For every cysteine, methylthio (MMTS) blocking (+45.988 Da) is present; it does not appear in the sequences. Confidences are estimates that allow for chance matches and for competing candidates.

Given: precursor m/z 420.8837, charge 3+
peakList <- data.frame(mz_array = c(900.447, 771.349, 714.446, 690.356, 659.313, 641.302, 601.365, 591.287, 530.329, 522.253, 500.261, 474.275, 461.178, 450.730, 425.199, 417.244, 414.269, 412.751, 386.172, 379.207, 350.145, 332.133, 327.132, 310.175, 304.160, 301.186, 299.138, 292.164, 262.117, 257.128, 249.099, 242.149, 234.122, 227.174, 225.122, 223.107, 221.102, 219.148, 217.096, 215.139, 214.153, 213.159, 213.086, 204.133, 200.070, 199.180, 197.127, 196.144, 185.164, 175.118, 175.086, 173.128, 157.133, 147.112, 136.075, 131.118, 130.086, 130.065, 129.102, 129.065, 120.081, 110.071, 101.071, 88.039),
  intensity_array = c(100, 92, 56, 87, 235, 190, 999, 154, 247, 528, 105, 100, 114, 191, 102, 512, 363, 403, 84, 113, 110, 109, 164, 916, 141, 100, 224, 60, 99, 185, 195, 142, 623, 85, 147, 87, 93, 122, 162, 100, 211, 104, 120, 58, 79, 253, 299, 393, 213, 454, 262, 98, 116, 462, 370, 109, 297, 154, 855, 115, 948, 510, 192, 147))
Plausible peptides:
1) NFVLQHPDYK 99%
Elemental formula: C59H85N15O16 | Precursor mass error: -0.5 ppm | Intensity explained: 47% | Bonds covered: 8 of 9 | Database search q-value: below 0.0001 | Organism: Saccharomyces cerevisiae
Fragment annotation: {"88.04": "imm. D", "101.07": "imm. Q", "110.07": "imm. H", "120.08": "imm. F", "129.10": "y1-H2O", "130.09": "y1-NH3", "136.08": "imm. Y", "147.11": "y1", "234.12": "a2", "262.12": "b2", "292.16": "y2-H2O", "310.18": "y2", "350.15": "internal-HPD", "379.21": "internal-LQH", "425.20": "y3", "450.73": "y7 2+", "474.28": "b4", "500.26": "y8 2+", "522.25": "y4", "641.30": "y5-H2O", "659.31": "y5", "900.45": "y7"}

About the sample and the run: The sample was prepared from Saccharomyces cerevisiae. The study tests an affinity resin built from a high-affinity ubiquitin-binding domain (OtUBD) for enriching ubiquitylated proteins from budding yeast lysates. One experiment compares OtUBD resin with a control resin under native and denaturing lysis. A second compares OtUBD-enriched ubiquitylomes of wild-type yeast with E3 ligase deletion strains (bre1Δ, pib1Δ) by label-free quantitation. Conditions of this sample: material: whole cell lysate, affinity pulldown eluate; medium: YPD; time: mid-exponential phase. Proteolysis: trypsin. Data acquired on Q Exactive.